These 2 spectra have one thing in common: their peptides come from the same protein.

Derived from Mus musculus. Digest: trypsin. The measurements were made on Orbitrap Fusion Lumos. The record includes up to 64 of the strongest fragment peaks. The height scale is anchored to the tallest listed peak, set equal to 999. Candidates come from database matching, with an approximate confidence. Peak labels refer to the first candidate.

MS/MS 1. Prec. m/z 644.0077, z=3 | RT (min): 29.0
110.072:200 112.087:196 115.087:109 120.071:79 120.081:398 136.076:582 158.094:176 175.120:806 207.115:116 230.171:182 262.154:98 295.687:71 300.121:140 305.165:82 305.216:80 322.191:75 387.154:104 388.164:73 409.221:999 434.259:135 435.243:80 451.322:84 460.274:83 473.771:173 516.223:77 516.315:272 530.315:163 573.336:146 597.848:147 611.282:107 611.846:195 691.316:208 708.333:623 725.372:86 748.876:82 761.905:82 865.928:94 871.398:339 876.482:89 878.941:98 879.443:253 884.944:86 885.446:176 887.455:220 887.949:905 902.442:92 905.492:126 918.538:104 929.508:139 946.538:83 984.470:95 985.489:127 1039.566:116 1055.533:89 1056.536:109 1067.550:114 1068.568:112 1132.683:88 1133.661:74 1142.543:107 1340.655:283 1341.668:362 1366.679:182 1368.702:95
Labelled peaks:
y1+	175.12
y2+	322.19
y3+	409.22
y5+	611.28
y6+	708.33
y7+	871.40
y8+	984.47
y9+	1055.53
y10+	1142.54
y12+	1340.66
y13++	748.88
b1+	434.26
b2++	295.69
b6+	946.54
b6++	473.77
b7++	530.32
b8++	611.85
y1-NH3+	158.09
y2-NH3+	305.17
y6-NH3+	691.32
b2-NH3+	573.34
b6-NH3+	929.51
a6+	918.54
internal-PSD	300.12
internal-PSDS	387.15
imm(R-NH3)	112.09
imm(F)	120.08
imm(Y)	136.08
intact tag	305.22
y9+ isotope	1056.54
y12+ isotope	1341.67
Candidate peptides:
- [+304.2071]-ERPTSAIYPSDSFR - 99%

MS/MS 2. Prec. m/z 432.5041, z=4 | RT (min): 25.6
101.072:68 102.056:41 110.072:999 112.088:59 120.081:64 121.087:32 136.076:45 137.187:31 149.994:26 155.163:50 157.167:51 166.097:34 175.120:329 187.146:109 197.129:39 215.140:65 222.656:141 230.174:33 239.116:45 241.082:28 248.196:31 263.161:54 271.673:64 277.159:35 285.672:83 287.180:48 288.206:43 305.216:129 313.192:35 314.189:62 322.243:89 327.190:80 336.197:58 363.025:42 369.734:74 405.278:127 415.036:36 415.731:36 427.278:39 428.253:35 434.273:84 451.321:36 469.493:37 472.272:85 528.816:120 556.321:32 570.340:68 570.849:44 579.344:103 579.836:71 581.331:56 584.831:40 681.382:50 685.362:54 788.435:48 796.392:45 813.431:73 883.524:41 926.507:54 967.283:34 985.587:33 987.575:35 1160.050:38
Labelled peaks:
y1+	175.12
y3++	222.66
y4++	287.18
y6++	415.73
y7++	472.27
y8++	528.82
y9++	579.34
b2+	570.34
b2++	285.67
b3++	336.20
y2-NH3+	314.19
y3-NH3+	427.28
y4-NH3+	556.32
y5-NH3+	685.36
y6-NH3+	813.43
y7-NH3+	926.51
b2-NH3++	277.16
b3-H2O++	327.19
a1+	405.28
precursor-NH3++++	428.25
internal-TL-CO	187.15
internal-TL-H2O	197.13
internal-TL	215.14
internal-HT	239.12
imm(Q)	101.07
imm(E)	102.06
imm(H)	110.07
imm(R-NH3)	112.09
intact tag	305.22
Candidate peptides:
- [+304.2071]-QHTLLQEELRR - 99%

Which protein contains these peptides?
Rho guanine nucleotide exchange factor 2 (Arhgef2, Q60875).

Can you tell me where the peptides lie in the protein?
ERPTSAIYPSDSFR (118-131), QHTLLQEELRR (809-819).

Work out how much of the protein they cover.
25 of 985 amino acid residues (3%).